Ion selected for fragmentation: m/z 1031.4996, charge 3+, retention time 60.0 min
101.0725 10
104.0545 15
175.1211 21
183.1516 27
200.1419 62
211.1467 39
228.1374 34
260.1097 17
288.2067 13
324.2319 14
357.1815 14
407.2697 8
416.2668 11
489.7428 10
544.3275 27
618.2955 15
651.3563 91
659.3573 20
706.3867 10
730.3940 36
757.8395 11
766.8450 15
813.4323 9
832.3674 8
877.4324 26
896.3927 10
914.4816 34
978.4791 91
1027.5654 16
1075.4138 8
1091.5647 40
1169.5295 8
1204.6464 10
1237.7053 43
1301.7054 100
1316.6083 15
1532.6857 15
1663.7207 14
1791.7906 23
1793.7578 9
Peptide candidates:
- NIENFVADHEFSEMQPLITM[Oxidation]ADQQLR	99%
Formula: C133H206N36O45S2 | Calculated monoisotopic mass: 3091.4379 Da | Neutral mass: 3091.477 Da | Order taken from the database: N1-I2, N4-F5, V6-E10, S12-E13
Ions assigned:
101.0725 10 imm(Q)
104.0545 15 imm(M)
175.1211 21 y1
183.1516 27 internal PL-28
200.1419 62 a2
211.1467 39 internal PL
228.1374 34 b2
260.1097 17 internal MQ
288.2067 13 y2
324.2319 14 internal PLI
357.1815 14 b3
407.2697 8 ?
416.2668 11 y3
489.7428 10 y8^2+
544.3275 27 y4
618.2955 15 b5
651.3563 91 y11^2+
659.3573 20 y5
706.3867 10 y12-18^2+
730.3940 36 y6
757.8395 11 b13-18^2+
766.8450 15 b13^2+
813.4323 9 y7-64
832.3674 8 b14^2+
877.4324 26 y7
896.3927 10 b15^2+
914.4816 34 y8-64
978.4791 91 y8
1027.5654 16 y9-64
1075.4138 8 ?
1091.5647 40 y9
1169.5295 8 b10
1204.6464 10 y10
1237.7053 43 y11-64
1301.7054 100 y11
1316.6083 15 b11
1532.6857 15 b13
1663.7207 14 b14
1791.7906 23 b15
1793.7578 9 ?

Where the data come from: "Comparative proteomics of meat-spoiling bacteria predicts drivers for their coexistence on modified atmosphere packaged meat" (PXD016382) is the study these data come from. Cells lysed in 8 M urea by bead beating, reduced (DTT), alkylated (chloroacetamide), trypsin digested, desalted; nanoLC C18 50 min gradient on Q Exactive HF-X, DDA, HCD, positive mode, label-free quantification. Sample details: material: bacterial cells; medium: meat simulation medium; time: exponential growth phase. The protease used was trypsin. Fragmentation by HCD; spectra measured on Q Exactive HF-X.